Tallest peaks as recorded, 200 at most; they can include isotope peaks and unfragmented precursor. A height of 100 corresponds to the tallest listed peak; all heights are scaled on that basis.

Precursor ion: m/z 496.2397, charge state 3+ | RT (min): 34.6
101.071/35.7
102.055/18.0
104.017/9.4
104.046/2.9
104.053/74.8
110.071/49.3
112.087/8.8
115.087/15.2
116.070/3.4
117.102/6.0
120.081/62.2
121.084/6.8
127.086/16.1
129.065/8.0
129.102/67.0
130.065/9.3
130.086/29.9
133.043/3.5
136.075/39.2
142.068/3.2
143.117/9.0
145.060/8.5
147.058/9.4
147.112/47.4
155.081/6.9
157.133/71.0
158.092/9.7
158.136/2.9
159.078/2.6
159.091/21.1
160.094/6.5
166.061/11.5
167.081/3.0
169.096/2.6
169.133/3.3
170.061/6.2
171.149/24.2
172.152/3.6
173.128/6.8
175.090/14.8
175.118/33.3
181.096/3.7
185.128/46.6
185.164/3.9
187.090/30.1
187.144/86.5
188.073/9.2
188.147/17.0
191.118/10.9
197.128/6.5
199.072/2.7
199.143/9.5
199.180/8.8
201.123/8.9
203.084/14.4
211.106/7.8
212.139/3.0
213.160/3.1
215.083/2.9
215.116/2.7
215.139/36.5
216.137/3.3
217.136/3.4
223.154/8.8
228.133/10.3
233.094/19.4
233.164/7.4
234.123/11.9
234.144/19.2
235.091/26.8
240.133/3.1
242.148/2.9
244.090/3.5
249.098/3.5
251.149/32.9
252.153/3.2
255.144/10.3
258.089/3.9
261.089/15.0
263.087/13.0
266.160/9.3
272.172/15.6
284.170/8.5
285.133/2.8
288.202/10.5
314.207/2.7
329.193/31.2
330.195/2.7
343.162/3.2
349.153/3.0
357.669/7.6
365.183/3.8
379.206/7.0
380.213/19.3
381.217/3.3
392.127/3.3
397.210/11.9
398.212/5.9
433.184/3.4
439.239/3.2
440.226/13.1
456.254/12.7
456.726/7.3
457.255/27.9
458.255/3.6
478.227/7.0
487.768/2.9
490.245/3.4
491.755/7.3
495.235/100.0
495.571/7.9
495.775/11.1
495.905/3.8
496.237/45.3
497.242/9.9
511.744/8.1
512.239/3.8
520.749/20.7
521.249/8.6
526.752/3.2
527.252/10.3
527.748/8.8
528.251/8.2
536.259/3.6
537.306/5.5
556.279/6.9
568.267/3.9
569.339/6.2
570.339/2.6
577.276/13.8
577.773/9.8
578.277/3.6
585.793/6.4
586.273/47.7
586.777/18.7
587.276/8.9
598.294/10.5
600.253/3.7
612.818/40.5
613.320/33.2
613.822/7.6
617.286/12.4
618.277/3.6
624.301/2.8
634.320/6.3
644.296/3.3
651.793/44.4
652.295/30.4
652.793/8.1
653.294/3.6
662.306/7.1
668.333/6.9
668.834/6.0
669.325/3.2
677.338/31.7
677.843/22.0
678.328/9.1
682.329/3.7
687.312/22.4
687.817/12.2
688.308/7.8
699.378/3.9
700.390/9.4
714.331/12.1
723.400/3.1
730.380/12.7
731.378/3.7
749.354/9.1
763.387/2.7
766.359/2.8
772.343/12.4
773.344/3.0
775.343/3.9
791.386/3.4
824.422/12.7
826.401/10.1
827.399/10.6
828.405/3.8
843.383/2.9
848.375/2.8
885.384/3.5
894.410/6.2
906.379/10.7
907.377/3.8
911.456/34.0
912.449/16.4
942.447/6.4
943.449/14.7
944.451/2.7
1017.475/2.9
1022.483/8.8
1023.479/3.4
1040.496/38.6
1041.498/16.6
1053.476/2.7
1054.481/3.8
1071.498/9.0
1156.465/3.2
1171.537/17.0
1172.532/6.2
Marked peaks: [(104.053, "immonium M"), (157.133, "a2"), (129.102, "y1-H2O"), (586.273, "y10++"), (147.112, "y1"), (185.128, "b2"), (496.237, "prec+++"), (651.793, "y11++"), (136.075, "immonium Y"), (1040.496, "y9"), (911.456, "y8"), (652.295, "y11++ 13C"), (130.086, "y1-NH3"), (687.312, "y12++"), (520.749, "y9++"), (234.144, "y2"), (586.777, "y10++ 13C"), (102.055, "immonium E"), (1171.537, "y10"), (1041.498, "y9 13C"), (824.422, "y7"), (687.817, "y12++ 13C"), (397.210, "y3"), (587.276, "y10++ 13C2"), (1022.483, "y9-H2O"), (112.087, "immonium R-NH3"), (521.249, "y9++ 13C"), (511.744, "y9-H2O++"), (652.793, "y11++ 13C2"), (668.333, "y5"), (1172.532, "y10 13C"), (398.212, "y3 13C"), (512.239, "y4"), (618.277, "b11-H2O++"), (653.294, "y11++ 13C3"), (1023.479, "y9-H2O 13C"), (392.127, "int(MME)"), (158.136, "a2 13C")]
Peptide: LAMMESGVRDYSK
Estimated confidence: 99%
Not ruled out: none close
Elemental formula: C62H103N17O21S2
Precursor mass error: +1.1 ppm
Share of listed intensity explained: 34%
Bond coverage: 11 of 12
Organism: Homo sapiens
Observed mass: 1485.697 Da

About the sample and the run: The analysed material came from Homo sapiens. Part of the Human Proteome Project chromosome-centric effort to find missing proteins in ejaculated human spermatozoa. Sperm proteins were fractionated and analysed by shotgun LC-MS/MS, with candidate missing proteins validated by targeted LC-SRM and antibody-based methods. Experimental condition: material: ejaculated spermatozoa. Protease: trypsin. Fragmentation = HCD.